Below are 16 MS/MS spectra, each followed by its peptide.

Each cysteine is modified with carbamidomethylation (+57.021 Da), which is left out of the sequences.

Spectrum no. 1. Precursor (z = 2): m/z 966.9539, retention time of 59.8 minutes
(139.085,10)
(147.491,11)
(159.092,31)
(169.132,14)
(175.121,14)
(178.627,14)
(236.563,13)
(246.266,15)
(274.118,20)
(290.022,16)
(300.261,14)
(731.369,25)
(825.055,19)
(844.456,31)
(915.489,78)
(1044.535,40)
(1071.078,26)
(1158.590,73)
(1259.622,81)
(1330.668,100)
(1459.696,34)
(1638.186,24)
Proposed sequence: ATDWEATNEAIEEQVAR
Estimated confidence: near certain
Alternatives: none close
Peaks accounted for: 175.121 y1, 731.369 y6, 844.456 y7, 915.489 y8, 1044.535 y9, 1158.590 y10, 1259.622 y11, 1330.668 y12, 1459.696 y13, 159.092 Imm-W

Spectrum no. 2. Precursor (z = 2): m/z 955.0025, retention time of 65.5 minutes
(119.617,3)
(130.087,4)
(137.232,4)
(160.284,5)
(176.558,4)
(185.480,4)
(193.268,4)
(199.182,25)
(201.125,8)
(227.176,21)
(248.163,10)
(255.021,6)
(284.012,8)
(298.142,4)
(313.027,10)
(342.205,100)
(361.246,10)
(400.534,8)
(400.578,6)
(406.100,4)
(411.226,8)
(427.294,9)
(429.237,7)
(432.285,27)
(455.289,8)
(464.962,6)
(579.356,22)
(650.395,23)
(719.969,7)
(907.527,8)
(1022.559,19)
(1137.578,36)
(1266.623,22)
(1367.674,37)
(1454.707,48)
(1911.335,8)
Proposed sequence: LLDLSTEDDGTVAFALTK
Estimated confidence: near certain
Alternatives: none close
Peaks accounted for: 248.163 y2, 361.246 y3, 432.285 y4, 579.356 y5, 650.395 y6, 907.527 y9, 1022.559 y10, 1137.578 y11, 1266.623 y12, 1367.674 y13, 1454.707 y14, 227.176 b2, 342.205 b3, 455.289 b4, 130.087 y1-17, 199.182 a2, 427.294 a4, 201.125 internal LS, 429.237 internal LDLS

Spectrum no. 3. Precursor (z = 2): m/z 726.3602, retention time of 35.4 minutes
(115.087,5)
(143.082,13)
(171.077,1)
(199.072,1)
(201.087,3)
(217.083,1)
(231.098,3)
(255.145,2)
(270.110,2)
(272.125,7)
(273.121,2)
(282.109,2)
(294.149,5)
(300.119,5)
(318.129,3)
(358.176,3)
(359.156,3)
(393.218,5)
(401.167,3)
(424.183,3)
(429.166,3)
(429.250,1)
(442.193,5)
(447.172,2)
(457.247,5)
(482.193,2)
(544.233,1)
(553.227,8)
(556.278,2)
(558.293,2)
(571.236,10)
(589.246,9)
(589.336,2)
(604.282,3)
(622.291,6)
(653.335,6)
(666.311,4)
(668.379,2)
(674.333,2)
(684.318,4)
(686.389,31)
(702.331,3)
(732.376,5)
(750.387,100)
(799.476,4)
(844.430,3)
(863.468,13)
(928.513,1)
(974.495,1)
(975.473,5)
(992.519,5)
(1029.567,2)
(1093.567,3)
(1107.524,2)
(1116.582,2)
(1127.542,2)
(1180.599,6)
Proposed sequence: AAESTEIPPYVM(+15.99)K
Estimated confidence: near certain
Alternatives: none close
Peaks accounted for: 294.149 y2, 393.218 y3, 556.278 y4, 653.335 y5, 750.387 y6, 863.468 y7, 992.519 y8, 1093.567 y9, 1180.599 y10, 143.082 b2, 272.125 b3, 359.156 b4, 589.246 b6, 702.331 b7, 589.336 y5-64, 686.389 y6-64, 799.476 y7-64, 928.513 y8-64, 974.495 y8-18, 1029.567 y9-64, 442.193 b5-18, 571.236 b6-18, 684.318 b7-18, 115.087 a2, 674.333 a7, 199.072 internal ES-18, 201.087 internal AE, 217.083 internal ES, 231.098 internal TE, 300.119 internal EST-18, 318.129 internal EST, 358.176 internal PPY, 447.172 internal ESTE, 457.247 internal PPYV, 604.282 internal PPYVM(+15.99)

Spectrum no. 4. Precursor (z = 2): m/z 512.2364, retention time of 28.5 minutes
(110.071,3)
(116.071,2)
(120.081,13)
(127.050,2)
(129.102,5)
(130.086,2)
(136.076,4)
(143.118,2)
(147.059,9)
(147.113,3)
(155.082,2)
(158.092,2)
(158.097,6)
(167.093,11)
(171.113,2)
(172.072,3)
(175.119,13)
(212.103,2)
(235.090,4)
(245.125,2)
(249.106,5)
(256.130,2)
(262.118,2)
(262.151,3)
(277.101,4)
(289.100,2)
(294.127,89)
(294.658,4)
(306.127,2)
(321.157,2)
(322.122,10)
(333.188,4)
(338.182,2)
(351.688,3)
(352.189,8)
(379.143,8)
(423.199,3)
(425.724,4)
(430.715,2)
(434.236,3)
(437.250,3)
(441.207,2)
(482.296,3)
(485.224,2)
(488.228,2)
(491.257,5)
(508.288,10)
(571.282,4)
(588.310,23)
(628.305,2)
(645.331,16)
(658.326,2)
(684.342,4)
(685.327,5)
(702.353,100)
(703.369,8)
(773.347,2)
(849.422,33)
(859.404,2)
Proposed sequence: (+43.01)-MFGGPGTASR
Estimated confidence: near certain
Alternatives: none close
Peaks accounted for: 175.119 y1, 262.151 y2, 333.188 y3, 434.236 y4, 491.257 y5, 588.310 y6, 294.658 y6^2, 645.331 y7, 702.353 y8, 849.422 y9, 322.122 b2, 379.143 b3, 158.092 y1-17, 245.125 y2-17, 571.282 y6-17, 628.305 y7-17, 684.342 y8-18, 685.327 y8-17, 147.059 a1, 294.127 a2, 155.082 internal GP, 212.103 internal GGP, 256.130 internal PGT, 262.118 internal FGG, 120.081 Imm-F

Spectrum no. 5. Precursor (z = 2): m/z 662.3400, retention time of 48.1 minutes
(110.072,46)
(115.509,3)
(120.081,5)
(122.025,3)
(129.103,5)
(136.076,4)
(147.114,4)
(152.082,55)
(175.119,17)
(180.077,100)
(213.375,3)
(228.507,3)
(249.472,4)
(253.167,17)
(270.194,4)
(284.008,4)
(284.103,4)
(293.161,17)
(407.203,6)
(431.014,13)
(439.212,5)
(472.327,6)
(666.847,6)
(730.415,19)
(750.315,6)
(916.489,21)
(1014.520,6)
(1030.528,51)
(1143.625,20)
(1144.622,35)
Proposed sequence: (+43.01)-HINWEELLAR
Estimated confidence: very likely
Alternatives: none close
Peaks accounted for: 175.119 y1, 472.327 y4, 730.415 y6, 916.489 y7, 1030.528 y8, 1143.625 y9, 110.072 Imm-H

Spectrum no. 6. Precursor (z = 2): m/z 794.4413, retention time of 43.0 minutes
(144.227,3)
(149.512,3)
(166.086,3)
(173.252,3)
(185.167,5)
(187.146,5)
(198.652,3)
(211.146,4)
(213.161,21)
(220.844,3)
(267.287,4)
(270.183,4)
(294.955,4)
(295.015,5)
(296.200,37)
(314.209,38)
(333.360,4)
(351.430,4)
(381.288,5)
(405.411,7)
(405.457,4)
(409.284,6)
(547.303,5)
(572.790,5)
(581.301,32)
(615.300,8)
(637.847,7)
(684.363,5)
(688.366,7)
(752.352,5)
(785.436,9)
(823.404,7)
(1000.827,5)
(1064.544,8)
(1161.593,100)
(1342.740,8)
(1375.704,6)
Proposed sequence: VLTLPLQAHHAMEK
Estimated confidence: very likely
Alternatives: none close
Peaks accounted for: 615.300 y5, 752.352 y6, 823.404 y7, 1064.544 y9, 1161.593 y10, 581.301 y10^2, 637.847 y11^2, 1375.704 y12, 688.366 y12^2, 213.161 b2, 314.209 b3, 572.790 y10-17^2, 296.200 b3-18, 409.284 b4-18, 547.303 b10-17^2, 185.167 a2, 785.436 parent-18^2, 211.146 internal LP, 684.363 internal PLQAHH

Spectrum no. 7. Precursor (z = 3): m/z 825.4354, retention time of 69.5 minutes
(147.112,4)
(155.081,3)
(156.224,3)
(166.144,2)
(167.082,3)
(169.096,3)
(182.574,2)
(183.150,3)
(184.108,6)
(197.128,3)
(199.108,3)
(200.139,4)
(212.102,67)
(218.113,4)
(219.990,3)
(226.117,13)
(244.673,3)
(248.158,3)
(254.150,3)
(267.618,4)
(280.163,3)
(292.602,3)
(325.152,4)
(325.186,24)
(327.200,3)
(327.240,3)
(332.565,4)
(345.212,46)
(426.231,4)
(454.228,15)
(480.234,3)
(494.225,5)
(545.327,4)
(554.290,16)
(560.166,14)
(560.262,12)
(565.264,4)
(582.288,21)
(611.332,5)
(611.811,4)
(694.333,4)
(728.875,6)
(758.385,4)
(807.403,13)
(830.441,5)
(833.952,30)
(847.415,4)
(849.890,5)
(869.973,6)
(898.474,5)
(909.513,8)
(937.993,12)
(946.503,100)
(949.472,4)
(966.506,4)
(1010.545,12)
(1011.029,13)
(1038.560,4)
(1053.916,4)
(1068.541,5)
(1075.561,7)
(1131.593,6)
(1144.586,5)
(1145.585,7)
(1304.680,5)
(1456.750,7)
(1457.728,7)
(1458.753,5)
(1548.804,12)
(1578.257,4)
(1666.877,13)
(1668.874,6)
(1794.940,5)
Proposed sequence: PNIEGAPGAPIGNTFQHVQSLPTK isolated at M+1
Estimated confidence: very likely
Alternatives: none close
Peaks accounted for: 147.112 y1, 248.158 y2, 345.212 y3, 545.327 y5, 909.513 y8, 1456.750 y13, 728.875 y13^2, 1666.877 y15, 833.952 y15^2, 1794.940 y17, 946.503 y18^2, 1131.593 y22^2, 212.102 b2, 325.186 b3, 454.228 b4, 582.288 b6, 807.403 b9, 327.200 y3-18, 937.993 y18-17^2, 494.225 b5-17, 565.264 b6-17, 184.108 a2, 426.231 a4, 554.290 a6, 155.081 internal PG, 169.096 internal AP, 199.108 internal PT, 226.117 internal GAP

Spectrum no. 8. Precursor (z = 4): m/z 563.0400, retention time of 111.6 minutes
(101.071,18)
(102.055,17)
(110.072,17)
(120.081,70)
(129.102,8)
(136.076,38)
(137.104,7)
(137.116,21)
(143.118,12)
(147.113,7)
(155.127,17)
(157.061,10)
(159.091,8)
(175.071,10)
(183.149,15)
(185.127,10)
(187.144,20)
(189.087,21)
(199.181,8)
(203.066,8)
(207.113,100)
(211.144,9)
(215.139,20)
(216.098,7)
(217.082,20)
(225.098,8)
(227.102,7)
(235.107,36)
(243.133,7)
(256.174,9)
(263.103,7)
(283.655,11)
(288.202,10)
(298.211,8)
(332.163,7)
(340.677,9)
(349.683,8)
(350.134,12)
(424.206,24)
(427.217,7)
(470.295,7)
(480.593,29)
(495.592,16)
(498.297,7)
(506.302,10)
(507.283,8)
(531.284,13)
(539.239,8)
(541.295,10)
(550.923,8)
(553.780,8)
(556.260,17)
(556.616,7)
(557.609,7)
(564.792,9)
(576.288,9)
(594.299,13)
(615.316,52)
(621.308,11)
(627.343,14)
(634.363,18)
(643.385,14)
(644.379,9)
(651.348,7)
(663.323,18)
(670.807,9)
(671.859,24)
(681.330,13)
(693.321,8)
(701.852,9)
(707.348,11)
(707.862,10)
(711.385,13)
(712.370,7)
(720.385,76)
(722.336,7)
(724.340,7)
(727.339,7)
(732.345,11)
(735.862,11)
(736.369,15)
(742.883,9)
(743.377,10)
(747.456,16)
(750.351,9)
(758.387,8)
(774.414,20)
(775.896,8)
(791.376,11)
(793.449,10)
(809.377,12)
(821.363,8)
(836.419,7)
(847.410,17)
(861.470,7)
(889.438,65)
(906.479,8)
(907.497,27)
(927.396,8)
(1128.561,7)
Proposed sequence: NQHTLSQPLTDEHLQALFR isolated at M+1
Estimated confidence: very likely
Alternatives: none close
Peaks accounted for: 506.302 y4, 634.363 y5, 747.456 y6, 507.283 y8^2, 564.792 y9^2, 615.316 y10^2, 671.859 y11^2, 720.385 y12^2, 480.593 y12^3, 594.299 b5, 681.330 b6, 711.385 y12-18^2, 775.896 y13-17^2, 225.098 b2-18, 576.288 b5-18, 663.323 b6-18, 332.163 b6-18^2, 791.376 b7-18, 427.217 internal PLTD, 556.260 internal PLTDE, 693.321 internal PLTDEH, 101.071 Imm-Q, 102.055 Imm-E, 110.072 Imm-H, 120.081 Imm-F

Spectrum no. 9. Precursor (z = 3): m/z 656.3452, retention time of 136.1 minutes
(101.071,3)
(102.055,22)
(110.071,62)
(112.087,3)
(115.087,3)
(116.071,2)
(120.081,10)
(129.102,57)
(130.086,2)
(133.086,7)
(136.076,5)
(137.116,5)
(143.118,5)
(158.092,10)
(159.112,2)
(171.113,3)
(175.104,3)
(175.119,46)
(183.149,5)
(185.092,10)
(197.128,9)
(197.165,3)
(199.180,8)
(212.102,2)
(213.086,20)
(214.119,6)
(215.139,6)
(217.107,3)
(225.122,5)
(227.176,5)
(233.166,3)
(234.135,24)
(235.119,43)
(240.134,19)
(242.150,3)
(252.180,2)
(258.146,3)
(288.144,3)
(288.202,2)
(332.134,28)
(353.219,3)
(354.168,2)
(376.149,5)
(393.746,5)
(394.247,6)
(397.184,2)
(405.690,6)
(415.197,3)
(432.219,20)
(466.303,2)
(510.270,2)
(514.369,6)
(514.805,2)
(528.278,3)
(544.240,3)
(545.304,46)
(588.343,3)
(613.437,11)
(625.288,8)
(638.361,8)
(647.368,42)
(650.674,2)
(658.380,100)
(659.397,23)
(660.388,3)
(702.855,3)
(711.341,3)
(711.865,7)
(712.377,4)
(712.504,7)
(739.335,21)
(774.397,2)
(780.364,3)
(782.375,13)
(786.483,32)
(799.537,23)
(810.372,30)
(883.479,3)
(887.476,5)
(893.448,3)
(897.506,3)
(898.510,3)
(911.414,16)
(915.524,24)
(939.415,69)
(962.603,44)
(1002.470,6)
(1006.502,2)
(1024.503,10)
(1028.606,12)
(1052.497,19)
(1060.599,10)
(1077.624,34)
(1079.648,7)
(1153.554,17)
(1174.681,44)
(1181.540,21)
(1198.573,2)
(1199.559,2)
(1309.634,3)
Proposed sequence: (-17.03)-QLERDNAELEKLIQER
Estimated confidence: near certain
Alternatives: none close
Peaks accounted for: 175.119 y1, 432.219 y3, 545.304 y4, 658.380 y5, 786.483 y6, 393.746 y6^2, 915.524 y7, 1028.606 y8, 514.805 y8^2, 225.122 b2, 354.168 b3, 510.270 b4, 625.288 b5, 739.335 b6, 810.372 b7, 405.690 b7^2, 939.415 b8, 1052.497 b9, 1181.540 b10, 1309.634 b11, 711.865 b12^2, 158.092 y1-17, 415.197 y3-17, 528.278 y4-17, 897.506 y7-18, 702.855 b12-18^2, 197.128 a2, 711.341 a6, 782.375 a7, 911.414 a8, 1024.503 a9, 650.674 parent-17^3, 199.180 internal LI-28, 227.176 internal LI, 240.134 internal EK-18, 242.150 internal IQ, 258.146 internal EK, 101.071 Imm-Q, 102.055 Imm-E, 112.087 Imm-R-17, 898.510 y7-18+i

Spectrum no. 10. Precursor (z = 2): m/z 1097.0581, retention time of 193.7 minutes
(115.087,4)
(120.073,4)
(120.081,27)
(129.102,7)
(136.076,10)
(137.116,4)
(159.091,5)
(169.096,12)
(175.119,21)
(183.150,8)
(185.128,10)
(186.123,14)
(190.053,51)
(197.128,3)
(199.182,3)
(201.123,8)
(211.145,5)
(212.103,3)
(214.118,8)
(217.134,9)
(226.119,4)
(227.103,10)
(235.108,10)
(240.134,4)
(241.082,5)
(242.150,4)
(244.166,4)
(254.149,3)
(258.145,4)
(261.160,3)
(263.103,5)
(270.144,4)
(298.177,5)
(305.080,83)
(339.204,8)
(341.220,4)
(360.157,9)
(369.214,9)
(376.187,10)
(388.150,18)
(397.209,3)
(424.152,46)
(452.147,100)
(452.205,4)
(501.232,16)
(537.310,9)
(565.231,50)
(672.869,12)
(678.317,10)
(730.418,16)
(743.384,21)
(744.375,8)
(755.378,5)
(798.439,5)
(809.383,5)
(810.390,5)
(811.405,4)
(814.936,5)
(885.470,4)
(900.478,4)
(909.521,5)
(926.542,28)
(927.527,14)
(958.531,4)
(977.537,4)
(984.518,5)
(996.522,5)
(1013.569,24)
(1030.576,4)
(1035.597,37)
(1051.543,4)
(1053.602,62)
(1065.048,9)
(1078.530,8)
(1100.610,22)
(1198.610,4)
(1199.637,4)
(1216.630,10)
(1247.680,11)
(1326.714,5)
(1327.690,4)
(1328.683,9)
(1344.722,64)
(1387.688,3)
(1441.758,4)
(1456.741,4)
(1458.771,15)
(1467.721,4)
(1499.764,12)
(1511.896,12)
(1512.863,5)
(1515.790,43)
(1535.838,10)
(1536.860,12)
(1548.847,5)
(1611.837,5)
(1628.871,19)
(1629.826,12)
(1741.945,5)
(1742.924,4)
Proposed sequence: (+42.01)-M(+15.99)DFLLGNPFSSPVGQRIEK
Estimated confidence: near certain
Alternatives: none close
Peaks accounted for: 730.418 y6, 926.542 y8, 1013.569 y9, 1100.610 y10, 1247.680 y11, 1344.722 y12, 672.869 y12^2, 1458.771 y13, 1515.790 y14, 1628.871 y15, 814.936 y15^2, 1741.945 y16, 190.053 b1, 305.080 b2, 452.147 b3, 565.231 b4, 678.317 b5, 129.102 y1-18, 258.145 y2-18, 909.521 y8-17, 1326.714 y12-18, 1327.690 y12-17, 1441.758 y13-17, 1611.837 y15-17, 241.082 b2-64, 388.150 b3-64, 501.232 b4-64, 424.152 a3, 1065.048 parent-64^2, 197.128 internal PV, 212.103 internal NP, 235.108 internal FS, 254.149 internal PVG, 261.160 internal FL, 263.103 internal DF, 376.187 internal DFL, 120.081 Imm-F

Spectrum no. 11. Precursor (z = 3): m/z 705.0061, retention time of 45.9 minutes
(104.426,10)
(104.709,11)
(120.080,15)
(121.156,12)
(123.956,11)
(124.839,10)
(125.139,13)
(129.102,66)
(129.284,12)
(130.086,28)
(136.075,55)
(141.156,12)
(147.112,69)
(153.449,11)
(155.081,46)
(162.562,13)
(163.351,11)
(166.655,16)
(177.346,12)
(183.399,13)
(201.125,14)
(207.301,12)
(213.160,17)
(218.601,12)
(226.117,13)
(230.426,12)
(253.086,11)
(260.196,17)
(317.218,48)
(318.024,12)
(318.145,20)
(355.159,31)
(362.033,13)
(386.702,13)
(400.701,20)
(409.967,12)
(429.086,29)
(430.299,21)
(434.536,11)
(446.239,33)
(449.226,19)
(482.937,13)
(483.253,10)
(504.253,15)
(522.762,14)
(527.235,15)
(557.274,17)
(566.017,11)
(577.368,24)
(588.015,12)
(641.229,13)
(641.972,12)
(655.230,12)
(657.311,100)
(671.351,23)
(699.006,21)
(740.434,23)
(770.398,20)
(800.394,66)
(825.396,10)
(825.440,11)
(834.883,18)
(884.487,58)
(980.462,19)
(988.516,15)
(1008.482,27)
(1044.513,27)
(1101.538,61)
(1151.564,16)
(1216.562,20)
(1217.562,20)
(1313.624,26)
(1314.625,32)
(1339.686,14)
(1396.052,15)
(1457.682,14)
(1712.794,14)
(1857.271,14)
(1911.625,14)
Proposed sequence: PGYKPQEPN(+0.98)GCGSYFLGLK
Estimated confidence: near certain
Alternatives: none close
Peaks accounted for: 147.112 y1, 260.196 y2, 317.218 y3, 430.299 y4, 577.368 y5, 740.434 y6, 884.487 y8, 1044.513 y9, 522.762 y9^2, 1101.538 y10, 1216.562 y11, 1313.624 y12, 657.311 y12^2, 1008.482 y18^2, 155.081 b2, 318.145 b3, 446.239 b4, 671.351 b6, 800.394 b7, 400.701 b7^2, 449.226 b8^2, 129.102 y1-18, 130.086 y1-17, 699.006 parent-18^3, 226.117 internal PQ, 355.159 internal PQE, 483.253 internal KPQE, 120.080 Imm-F, 136.075 Imm-Y, 1217.562 y11+i, 1314.625 y12+i

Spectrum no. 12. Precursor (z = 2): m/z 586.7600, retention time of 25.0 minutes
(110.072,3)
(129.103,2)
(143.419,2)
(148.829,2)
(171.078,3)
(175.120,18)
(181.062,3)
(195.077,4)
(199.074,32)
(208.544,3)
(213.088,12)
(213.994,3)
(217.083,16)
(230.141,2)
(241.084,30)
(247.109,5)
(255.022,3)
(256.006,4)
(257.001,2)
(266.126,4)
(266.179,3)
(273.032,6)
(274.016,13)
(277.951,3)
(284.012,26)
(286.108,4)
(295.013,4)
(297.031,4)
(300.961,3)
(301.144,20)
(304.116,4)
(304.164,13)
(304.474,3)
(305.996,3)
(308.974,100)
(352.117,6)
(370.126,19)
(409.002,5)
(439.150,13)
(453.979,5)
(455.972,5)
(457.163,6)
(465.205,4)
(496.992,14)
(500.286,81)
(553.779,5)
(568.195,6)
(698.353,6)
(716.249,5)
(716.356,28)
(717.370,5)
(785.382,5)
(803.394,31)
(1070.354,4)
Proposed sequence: (-17.03)-QEESESPVER
Estimated confidence: near certain
Alternatives: none close
Peaks accounted for: 175.120 y1, 304.164 y2, 500.286 y4, 716.356 y6, 803.394 y7, 241.084 b2, 370.126 b3, 457.163 b4, 698.353 y6-18, 785.382 y7-18, 352.117 b3-18, 439.150 b4-18, 568.195 b5-18, 213.088 a2, 199.074 internal ES-18, 217.083 internal ES, 286.108 internal SES-18, 304.116 internal SES

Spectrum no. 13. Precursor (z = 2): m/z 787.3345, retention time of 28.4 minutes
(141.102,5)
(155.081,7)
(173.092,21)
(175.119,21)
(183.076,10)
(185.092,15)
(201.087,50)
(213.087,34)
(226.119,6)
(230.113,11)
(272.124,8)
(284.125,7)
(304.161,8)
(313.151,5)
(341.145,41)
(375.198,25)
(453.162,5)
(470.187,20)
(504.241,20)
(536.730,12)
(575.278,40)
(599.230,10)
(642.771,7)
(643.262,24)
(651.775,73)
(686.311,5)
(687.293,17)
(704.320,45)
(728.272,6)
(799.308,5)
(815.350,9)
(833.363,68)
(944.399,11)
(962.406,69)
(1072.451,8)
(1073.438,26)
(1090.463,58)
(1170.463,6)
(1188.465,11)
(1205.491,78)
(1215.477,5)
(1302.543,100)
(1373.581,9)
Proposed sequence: EAAPDQEEEAEAER
Estimated confidence: near certain
Alternatives: none close
Peaks accounted for: 175.119 y1, 304.161 y2, 375.198 y3, 504.241 y4, 575.278 y5, 704.320 y6, 833.363 y7, 962.406 y8, 1090.463 y9, 1205.491 y10, 1302.543 y11, 651.775 y11^2, 1373.581 y12, 687.293 y12^2, 201.087 b2, 272.124 b3, 686.311 y6-18, 815.350 y7-18, 944.399 y8-18, 1072.451 y9-18, 1073.438 y9-17, 536.730 y9-18^2, 1188.465 y10-17, 642.771 y11-18^2, 643.262 y11-17^2, 183.076 b2-18, 173.092 a2, 185.092 internal PD-28, 213.087 internal PD, 284.125 internal APD, 341.145 internal PDQ, 470.187 internal PDQE, 599.230 internal PDQEE, 728.272 internal PDQEEE

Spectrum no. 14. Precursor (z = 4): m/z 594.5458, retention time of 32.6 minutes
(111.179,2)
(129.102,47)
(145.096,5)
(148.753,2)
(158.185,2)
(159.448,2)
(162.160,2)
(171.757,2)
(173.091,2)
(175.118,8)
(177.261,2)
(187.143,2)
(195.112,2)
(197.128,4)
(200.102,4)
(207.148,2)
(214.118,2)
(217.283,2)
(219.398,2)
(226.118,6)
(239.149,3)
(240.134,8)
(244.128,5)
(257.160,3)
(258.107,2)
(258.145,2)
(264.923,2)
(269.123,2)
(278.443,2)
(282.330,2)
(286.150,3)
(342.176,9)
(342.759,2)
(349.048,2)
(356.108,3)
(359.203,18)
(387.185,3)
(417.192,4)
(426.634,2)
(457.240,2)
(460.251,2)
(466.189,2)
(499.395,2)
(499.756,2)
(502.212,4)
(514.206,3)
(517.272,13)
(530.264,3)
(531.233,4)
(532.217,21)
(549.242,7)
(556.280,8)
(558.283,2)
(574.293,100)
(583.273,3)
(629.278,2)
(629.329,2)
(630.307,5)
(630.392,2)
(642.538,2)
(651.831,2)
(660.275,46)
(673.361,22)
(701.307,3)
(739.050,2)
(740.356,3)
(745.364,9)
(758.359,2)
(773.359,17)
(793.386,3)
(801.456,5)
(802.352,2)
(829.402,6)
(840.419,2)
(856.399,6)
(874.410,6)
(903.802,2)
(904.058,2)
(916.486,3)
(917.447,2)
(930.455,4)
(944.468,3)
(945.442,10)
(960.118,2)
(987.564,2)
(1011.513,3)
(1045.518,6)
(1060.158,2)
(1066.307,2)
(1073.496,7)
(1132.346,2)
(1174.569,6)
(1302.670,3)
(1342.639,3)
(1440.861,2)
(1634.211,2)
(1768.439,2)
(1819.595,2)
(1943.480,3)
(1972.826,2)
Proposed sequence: ERMDQITAQKEEDKVGGTPSR
Estimated confidence: near certain
Alternatives: none close
Peaks accounted for: 175.118 y1, 359.203 y3, 460.251 y4, 517.272 y5, 574.293 y6, 673.361 y7, 801.456 y8, 916.486 y9, 1045.518 y10, 1174.569 y11, 1302.670 y12, 651.831 y12^2, 286.150 b2, 417.192 b3, 532.217 b4, 660.275 b5, 773.359 b6, 387.185 b6^2, 874.410 b7, 945.442 b8, 1073.496 b9, 342.176 y3-17, 556.280 y6-18, 793.386 y15-17^2, 269.123 b2-17, 514.206 b4-18, 856.399 b7-18, 745.364 a6, 917.447 a8, 145.096 internal TA-28, 173.091 internal TA, 200.102 internal AQ, 214.118 internal VGG, 240.134 internal KE-18, 244.128 internal DK, 257.160 internal QK, 258.145 internal KE, 457.240 internal AQKE, 502.212 internal KEED, 531.233 internal RMDQ

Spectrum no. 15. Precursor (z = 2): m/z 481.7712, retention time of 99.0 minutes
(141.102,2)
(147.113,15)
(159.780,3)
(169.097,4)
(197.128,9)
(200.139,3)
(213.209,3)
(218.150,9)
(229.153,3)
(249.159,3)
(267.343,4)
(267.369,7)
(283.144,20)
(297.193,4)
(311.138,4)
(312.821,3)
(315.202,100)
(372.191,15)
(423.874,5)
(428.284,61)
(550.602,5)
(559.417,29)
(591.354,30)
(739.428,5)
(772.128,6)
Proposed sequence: (-17.03)-QLFYLPAK
Estimated confidence: near certain
Alternatives: none close
Peaks accounted for: 147.113 y1, 218.150 y2, 315.202 y3, 428.284 y4, 591.354 y5, 372.191 b3, 200.139 y2-18, 297.193 y3-18, 197.128 a2, 141.102 internal PA-28, 169.097 internal PA, 283.144 internal FY-28, 311.138 internal FY

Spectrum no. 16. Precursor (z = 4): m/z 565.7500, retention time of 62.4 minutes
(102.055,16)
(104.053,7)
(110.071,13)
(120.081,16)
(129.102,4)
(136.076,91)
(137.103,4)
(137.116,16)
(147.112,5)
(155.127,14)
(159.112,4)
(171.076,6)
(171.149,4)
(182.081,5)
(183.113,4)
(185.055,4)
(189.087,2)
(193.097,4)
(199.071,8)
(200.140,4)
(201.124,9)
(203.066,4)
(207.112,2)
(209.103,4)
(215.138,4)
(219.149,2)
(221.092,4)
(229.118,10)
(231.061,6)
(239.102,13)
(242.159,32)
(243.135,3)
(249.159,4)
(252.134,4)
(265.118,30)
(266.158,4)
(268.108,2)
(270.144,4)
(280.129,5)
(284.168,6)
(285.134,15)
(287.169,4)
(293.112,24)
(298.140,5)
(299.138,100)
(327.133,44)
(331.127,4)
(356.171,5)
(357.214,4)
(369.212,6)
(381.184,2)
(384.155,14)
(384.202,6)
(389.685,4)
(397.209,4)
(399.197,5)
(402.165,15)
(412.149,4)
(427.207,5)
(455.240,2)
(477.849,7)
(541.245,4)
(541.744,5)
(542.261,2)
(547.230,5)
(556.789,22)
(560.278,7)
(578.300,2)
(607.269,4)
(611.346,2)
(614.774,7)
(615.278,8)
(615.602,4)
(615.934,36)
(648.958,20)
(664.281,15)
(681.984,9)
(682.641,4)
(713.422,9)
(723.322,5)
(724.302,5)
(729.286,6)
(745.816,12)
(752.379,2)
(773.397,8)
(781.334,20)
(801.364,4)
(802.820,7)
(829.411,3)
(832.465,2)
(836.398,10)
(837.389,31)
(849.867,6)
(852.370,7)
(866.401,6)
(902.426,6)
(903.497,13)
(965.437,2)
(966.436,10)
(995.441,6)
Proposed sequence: ESVVFHAYGGSM(+15.99)EDEKEDSK
Estimated confidence: very likely
Alternatives: none close
Peaks accounted for: 147.112 y1, 664.281 y12^2, 745.816 y13^2, 781.334 y14^2, 849.867 y15^2, 615.934 y16^3, 648.958 y17^3, 681.984 y18^3, 199.071 b2-18, 298.140 b3-18, 397.209 b4-18, 752.379 b7-18, 102.055 a1, 189.087 a2, 104.053 Imm-M, 110.071 Imm-H, 120.081 Imm-F, 136.076 Imm-Y

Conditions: The biological material was derived from Homo sapiens. Digestion: trypsin. Tandem mass spectra were obtained by HCD.